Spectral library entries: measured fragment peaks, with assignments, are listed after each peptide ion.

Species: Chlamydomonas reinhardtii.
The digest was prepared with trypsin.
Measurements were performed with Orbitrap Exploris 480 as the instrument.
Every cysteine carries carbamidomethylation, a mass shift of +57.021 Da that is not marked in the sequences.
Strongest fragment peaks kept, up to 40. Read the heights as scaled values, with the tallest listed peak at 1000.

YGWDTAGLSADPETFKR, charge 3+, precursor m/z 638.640
```
159.0776|50 [internal SA]
159.0921|573 [imm(W)]
172.0728|47
174.0553|55
175.1194|201 [y1]
185.1658|49
187.0875|49
193.0975|57 [a2]
199.1089|48
216.1143|43 [internal GW-CO]
217.0827|45 [internal DT]
221.0925|76 [b2]
230.1146|52 [internal TAG]
244.1084|112 [internal GW]
259.1045|61
274.1038|67 [internal SAD]
285.0888|50
302.1143|43 [internal WD]
345.1401|78 [internal DTAG]
359.1362|44 [internal GWD]
389.2169|279 [y6 2+]
447.2597|83
522.2001|64 [b4]
525.7648|95 [y9 2+]
551.3308|176 [y4]
610.8181|57 [y11 2+]
621.3060|78
646.3395|45 [y12 2+]
680.3738|94 [y5]
696.8606|66 [y13 2+]
754.3736|57 [y14 2+]
760.4042|49 [y6-NH3]
777.4266|1000 [y6]
781.3886|60
892.4523|151 [y7]
963.4901|113 [y8]
1050.5240|331 [y9]
1163.6133|40 [y10]
1220.6321|130 [y11]
1291.6722|50 [y12]
```
How sure: 99%

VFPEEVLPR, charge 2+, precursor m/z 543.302
```
175.1193|184 [y1]
183.1497|350
199.1081|157
211.1443|214
219.1494|350 [a2]
227.1027|163
233.1289|177
247.1446|75 [b2]
255.1452|72 [y2-NH3]
256.1654|91
261.1238|190
267.1492|52
272.1723|140 [y2]
336.1853|72
356.1458|85 [internal PEE]
374.2077|131
385.2569|71 [y3]
403.2058|169
408.7238|118
420.2350|704 [y7 2+]
455.2135|59 [internal PEEV]
462.2408|215
484.3246|145 [y4]
550.2735|397
572.3156|72
601.2895|63
606.3210|264
612.3488|64
613.3677|452 [y5]
618.3390|65
676.3451|63
713.3375|1000
719.4025|266
742.4095|417 [y6]
813.4401|76
816.4403|231
826.4225|559
832.4916|91
839.4633|779 [y7]
923.4757|198
```
How sure: 99%

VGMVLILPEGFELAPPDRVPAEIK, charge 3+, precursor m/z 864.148
```
183.1495|69 [internal LP-CO]
185.1657|88 [internal VL-CO]
199.1805|102 [internal LI-CO]
211.1445|71 [internal LP]
213.1601|132 [internal VL]
227.1033|111 [internal PE]
227.1755|88 [internal LI]
243.1177|129
260.1975|107 [y2]
275.1145|84
284.1247|97 [internal PEG]
288.1381|392 [b3]
359.2117|136 [a4]
387.2064|117 [b4]
401.2232|292 [internal GMVL]
403.1975|80
431.1923|80 [internal PEGF]
472.2952|97 [a5]
500.2907|207 [b5]
514.3067|155
557.3289|98 [y5]
560.2355|146 [internal PEGFE]
613.3755|145 [b6]
645.3231|76
673.3201|136 [internal PEGFEL]
716.3644|83
744.3572|175
812.5032|79 [y7]
814.4836|101
819.9451|89 [y15 2+]
862.4448|90
932.9955|818 [y17 2+]
989.5388|356 [y18 2+]
1046.0807|178 [y19 2+]
1102.6232|168 [y20 2+]
1121.6338|1000 [y10]
1192.6704|286 [y11]
1305.7571|125 [y12]
1639.8989|70
1864.9904|130 [y17]
```
How sure: 99%